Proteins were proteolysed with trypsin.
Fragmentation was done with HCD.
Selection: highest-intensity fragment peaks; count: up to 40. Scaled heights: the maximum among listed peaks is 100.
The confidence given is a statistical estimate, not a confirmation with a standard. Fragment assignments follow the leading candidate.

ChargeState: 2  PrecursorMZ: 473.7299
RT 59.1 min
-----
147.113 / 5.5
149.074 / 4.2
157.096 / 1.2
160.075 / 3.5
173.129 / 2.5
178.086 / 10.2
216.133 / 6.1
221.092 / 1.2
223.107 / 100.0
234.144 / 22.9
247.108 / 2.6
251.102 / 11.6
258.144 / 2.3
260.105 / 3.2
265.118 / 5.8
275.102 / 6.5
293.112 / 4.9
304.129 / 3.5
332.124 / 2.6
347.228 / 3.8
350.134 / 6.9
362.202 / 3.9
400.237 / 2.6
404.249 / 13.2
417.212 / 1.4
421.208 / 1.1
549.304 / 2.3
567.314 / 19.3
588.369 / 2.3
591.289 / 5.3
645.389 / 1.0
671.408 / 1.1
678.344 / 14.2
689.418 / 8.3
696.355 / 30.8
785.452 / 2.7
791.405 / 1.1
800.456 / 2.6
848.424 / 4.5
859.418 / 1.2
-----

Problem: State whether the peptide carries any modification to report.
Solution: None to report.

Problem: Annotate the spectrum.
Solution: 147.113: y1 +K; 234.144: y2 +S; 347.228: y3 +L; 404.249: y4 +G; 567.314: y5 +Y; 696.355: y6 +E; 859.418: y7 +Y; 251.102: b2 +SY; 216.133: y2-H2O; 549.304: y5-H2O; 678.344: y6-H2O; 421.208: y7-H2O²⁺; 223.107: a2; 221.092: internal YG; 258.144: internal GLS; 265.118: internal YE-CO; 275.102: internal YE-H2O; 293.112: internal YE; 332.124: internal EYG-H2O; 350.134: internal EYG

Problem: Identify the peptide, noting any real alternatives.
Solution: SYEYGLSK (confidence 99%)

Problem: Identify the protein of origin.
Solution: SpoVR family protein (B9G79_17170, A0A1Z3NCL0, Bdellovibrio bacteriovorus), residues 67 to 74; the same sequence is also encoded elsewhere (other genes: 3).

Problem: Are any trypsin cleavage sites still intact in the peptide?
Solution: None.

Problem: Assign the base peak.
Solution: m/z 223.107 is assigned as a2, that is, the first 2 residues (SY), charge 1+, minus CO.

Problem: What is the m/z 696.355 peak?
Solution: What appears at m/z 696.355 is y6, namely the last 6 residues (EYGLSK), charge 1+.